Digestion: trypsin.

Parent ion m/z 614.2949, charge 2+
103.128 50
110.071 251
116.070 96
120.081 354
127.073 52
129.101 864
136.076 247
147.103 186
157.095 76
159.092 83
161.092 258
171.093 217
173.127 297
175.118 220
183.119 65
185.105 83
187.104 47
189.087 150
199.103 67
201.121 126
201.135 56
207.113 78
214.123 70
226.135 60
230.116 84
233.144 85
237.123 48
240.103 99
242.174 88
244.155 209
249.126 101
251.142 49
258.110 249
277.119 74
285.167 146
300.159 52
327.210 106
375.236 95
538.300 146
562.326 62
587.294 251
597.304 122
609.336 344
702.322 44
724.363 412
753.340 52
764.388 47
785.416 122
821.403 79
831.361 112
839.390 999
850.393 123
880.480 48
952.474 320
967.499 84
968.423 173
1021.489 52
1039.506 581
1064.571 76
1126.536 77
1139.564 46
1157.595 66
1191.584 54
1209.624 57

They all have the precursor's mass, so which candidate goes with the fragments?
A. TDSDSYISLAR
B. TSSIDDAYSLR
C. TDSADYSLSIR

TSSIDDAYSLR, option B.

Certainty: 99%
Annotated peaks:
- 175.118: y(1)+
- 375.236: y(3)+
- 538.300: y(4)+
- 609.336: y(5)+
- 724.363: y(6)+
- 839.390: y(7)+
- 952.474: y(8)+
- 1039.506: y(9)+
- 1126.536: y(10)+
- 189.087: b(2)+
- 1021.489: y(9)-H2O+
- 258.110: b(3)-H2O+
- 161.092: a(2)+
- 173.127: internal SI-CO
- 201.121: internal SI
- 136.076: immonium Y